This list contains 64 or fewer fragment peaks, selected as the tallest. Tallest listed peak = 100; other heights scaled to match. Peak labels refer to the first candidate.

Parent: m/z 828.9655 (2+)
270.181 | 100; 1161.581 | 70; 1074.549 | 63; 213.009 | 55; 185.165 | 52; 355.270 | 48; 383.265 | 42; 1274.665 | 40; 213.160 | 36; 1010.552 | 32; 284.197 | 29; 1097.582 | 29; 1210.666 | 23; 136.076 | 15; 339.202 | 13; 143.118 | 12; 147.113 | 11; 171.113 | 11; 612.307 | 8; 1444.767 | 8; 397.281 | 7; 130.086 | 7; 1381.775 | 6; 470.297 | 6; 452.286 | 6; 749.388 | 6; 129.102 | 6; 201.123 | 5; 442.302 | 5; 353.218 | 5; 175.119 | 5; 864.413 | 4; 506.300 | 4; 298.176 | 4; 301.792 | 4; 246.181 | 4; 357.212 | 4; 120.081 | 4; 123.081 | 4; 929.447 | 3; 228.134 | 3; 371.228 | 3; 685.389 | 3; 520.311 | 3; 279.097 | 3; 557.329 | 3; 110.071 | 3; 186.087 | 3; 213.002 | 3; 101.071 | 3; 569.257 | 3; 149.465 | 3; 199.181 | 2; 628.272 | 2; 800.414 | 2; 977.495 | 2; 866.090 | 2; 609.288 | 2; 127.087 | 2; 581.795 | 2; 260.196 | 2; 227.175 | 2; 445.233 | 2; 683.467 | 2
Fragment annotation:
  101.071 Imm-Q
  129.102 y1-H2O
  130.086 y1-NH3
  143.118 IG-CO internal
  147.113 y1
  171.113 IG internal
  185.165 a2
  199.181 II-CO internal
  201.123 IS internal
  213.160 b2
  227.175 II internal
  246.181 y2
  270.181 b3
  284.197 IGI internal
  298.176 ISP internal
  355.270 a4
  371.228 GIIS internal
  383.265 b4
  397.281 IGII internal
  442.302 y4-CH4SO
  506.300 y4
  557.329 y5-CH4SO
  569.257 PIDQD internal
  685.389 y6-CH4SO
  749.388 y6
  800.414 y7-CH4SO
  864.413 y7
  977.495 y8
  1010.552 y9-CH4SO
  1074.549 y9
  1097.582 y10-CH4SO
  1161.581 y10
  1210.666 y11-CH4SO
  1274.665 y11
  1444.767 y13
Proposed peptide: VIGIISPIDQDM[Oxidation]LVK
Probability correct: 99%
Modified residues: oxidation on M12 | Chemical formula: C74H129N17O23S | Calculated mass: 1655.9168 Da | Intensity explained: 80% | Cleavages seen: 11 of 14 | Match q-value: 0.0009 | Observed mass: 1655.916 Da | Order not shown by the fragments: V1-I2, Q10-D11, M12-L13

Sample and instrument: The analysed material came from Nicotiana benthamiana. Conditions of this sample: material: leaf; extract: streptavidin-enriched biotinylated proteins; treatment: biotin labelling; method: Q Exactive HF, top7; pooled peak list. Digest: trypsin. Processing: isotope clusters collapsed and converted to charge 1; other peaks left as measured.